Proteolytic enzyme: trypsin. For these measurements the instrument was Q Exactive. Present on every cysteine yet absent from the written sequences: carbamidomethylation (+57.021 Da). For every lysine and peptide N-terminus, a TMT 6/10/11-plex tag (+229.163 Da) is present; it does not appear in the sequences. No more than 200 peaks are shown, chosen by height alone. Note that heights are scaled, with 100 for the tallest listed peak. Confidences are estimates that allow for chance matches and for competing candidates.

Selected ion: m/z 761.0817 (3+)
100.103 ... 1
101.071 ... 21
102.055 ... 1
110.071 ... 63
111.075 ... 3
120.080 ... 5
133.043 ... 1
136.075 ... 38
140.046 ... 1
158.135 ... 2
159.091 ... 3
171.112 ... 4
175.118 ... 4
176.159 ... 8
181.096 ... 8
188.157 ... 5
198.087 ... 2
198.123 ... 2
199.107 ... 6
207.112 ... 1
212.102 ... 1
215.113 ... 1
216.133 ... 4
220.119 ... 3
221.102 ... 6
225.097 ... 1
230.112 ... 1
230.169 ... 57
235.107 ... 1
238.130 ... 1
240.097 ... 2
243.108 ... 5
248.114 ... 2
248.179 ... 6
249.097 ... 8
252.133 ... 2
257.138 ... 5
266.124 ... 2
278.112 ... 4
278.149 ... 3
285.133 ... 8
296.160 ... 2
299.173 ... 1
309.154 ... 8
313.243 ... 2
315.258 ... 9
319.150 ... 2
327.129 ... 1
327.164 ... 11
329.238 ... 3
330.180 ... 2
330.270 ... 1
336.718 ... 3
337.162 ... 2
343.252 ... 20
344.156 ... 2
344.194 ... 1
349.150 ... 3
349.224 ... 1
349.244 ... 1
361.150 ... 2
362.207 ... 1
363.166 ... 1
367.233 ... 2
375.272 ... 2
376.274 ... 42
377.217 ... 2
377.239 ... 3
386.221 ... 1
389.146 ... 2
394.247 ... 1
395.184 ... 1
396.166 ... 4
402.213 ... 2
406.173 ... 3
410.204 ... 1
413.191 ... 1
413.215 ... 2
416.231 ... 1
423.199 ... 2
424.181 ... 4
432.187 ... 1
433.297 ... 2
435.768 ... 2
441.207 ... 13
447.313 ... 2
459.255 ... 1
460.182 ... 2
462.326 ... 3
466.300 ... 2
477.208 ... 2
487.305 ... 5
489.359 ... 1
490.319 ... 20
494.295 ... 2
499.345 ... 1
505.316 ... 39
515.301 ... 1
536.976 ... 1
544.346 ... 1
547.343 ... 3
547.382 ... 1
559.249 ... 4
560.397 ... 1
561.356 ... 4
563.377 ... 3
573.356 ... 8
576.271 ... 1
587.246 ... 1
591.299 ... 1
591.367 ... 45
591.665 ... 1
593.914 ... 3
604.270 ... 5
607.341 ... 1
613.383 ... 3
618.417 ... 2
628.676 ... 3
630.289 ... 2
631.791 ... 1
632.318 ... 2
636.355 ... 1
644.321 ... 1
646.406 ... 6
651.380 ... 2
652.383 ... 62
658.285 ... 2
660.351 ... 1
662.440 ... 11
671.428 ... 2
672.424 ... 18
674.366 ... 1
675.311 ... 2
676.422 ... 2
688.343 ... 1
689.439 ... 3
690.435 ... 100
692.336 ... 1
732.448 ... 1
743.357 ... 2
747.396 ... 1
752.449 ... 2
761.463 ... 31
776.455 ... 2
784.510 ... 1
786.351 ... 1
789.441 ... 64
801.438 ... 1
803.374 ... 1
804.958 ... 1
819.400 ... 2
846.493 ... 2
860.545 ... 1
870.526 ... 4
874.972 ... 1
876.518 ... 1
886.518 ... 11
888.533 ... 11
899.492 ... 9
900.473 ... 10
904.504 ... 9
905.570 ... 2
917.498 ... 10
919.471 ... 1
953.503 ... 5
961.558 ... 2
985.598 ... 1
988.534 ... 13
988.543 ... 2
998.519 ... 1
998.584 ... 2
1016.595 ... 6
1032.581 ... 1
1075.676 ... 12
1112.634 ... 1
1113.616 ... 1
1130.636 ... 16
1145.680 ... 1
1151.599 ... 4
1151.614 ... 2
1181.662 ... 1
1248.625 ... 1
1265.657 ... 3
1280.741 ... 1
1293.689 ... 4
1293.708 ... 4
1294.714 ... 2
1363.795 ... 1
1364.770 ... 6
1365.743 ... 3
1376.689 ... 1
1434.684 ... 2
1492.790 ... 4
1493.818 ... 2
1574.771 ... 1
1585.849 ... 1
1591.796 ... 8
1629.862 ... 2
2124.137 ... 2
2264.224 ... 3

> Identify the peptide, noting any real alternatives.
1. LFTVPTQNYAQHFEK [confident]

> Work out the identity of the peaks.
376.274,y1
505.316,y2
652.383,y3
789.441,y4
917.498,y5
459.255,y5++
988.543,y6
1151.599,y7
1591.796,y11
343.252,b1
490.319,b2
591.367,b3
690.435,b4
888.533,b6
1016.595,b7
1130.636,b8
1293.708,b9
1492.790,b11
1629.862,b12
487.305,y2-H2O
386.221,y4-H2O++
899.492,y5-H2O
900.473,y5-NH3
1248.625,y8-NH3
688.343,y9-H2O++
1574.771,y11-NH3
573.356,b3-H2O
672.424,b4-H2O
870.526,b6-H2O
998.584,b7-H2O
1112.634,b8-H2O
1113.616,b8-NH3
315.258,a1
462.326,a2
563.377,a3
662.440,a4
860.545,a6
171.112,internal PT-CO
181.096,internal PT-H2O
199.107,internal PT
207.112,internal YA-CO
212.102,internal TQ-H2O
215.113,internal QN-CO
230.112,internal TQ
235.107,internal YA
238.130,internal QH-CO
243.108,internal QN
257.138,internal HF-CO
266.124,internal QH
278.112,internal NY
285.133,internal HF
309.154,internal PTQ-H2O
327.164,internal PTQ
337.162,internal AQH
344.156,internal TQN
349.150,internal NYA
363.166,internal YAQ
406.173,internal QNY
413.191,internal QHF
441.207,internal PTQN
477.208,internal QNYA
604.270,internal PTQNY
675.311,internal PTQNYA
101.071,Q immonium
102.055,E immonium
110.071,H immonium
120.080,F immonium
136.075,Y immonium
230.169,whole tag
111.075,H immonium 13C
1294.714,b9 13C